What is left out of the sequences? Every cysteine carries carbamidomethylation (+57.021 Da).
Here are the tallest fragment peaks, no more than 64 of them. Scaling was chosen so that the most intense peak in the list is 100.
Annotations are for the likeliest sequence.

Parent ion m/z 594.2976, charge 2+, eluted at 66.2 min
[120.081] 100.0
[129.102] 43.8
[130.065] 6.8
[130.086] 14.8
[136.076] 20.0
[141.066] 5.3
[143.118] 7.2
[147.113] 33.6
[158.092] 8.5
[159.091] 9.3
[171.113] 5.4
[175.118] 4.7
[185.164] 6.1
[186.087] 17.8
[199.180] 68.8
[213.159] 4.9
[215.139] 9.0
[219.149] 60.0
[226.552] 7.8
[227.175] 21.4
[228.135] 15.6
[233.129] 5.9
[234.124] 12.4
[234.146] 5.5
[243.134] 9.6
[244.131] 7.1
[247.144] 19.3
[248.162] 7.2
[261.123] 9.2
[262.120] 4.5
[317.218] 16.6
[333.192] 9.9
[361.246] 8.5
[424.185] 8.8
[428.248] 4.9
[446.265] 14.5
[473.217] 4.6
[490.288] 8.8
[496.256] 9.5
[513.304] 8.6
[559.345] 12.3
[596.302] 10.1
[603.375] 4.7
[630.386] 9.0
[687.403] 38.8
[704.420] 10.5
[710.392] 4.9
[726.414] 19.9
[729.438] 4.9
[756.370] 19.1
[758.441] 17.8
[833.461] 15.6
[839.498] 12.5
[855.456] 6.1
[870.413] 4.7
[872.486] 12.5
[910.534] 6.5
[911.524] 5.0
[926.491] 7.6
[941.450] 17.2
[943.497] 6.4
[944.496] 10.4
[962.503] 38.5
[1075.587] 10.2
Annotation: y1 +K = 147.113, y2 +W = 333.192, y3 +Y = 496.256, y5 +PY = 756.370, y6 +N = 870.413, y7 +A = 941.450, b2 +FV = 247.144, y1-H2O = 129.102, y1-NH3 = 130.086, a2 = 219.149, internal-PYY = 424.185, F immonium = 120.081, Y immonium = 136.076, W immonium = 159.091
Likeliest peptide: FVANPYYWK
Probability: 99%
Molecular formula: C61H78N12O13 | Calculated mass: 1186.5811 Da | Mass error: -0.4 ppm | Bonds covered: 6 of 8 | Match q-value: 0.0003 | From protein: ABC-type dipeptide transport system, periplasmic component (Ferpe_1837, H9UEE5) | Organism: Fervidobacterium pennivorans | Precursor neutral mass: 1186.581 Da | Stretches of unproven order: F1-V2, P5-Y6
Probable second peptide in the scan: INVKDVGLANAGAIEGLK (3+, m/z 594.67): b2 = 228.135, y3 = 317.218, y5 = 559.345, y6 = 630.386, y7 = 687.403, b7 = 726.414, y8 = 758.441, b8 = 839.498, y9 = 872.486, b9 = 910.534

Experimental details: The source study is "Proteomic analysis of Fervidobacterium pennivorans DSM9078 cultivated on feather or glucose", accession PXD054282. Sample from Fervidobacterium pennivorans DSM 9078. Experimental condition: strain: DSM 9078; genome: CP003260. Protease used: trypsin. Mass spectrometer used: Orbitrap Exploris 480.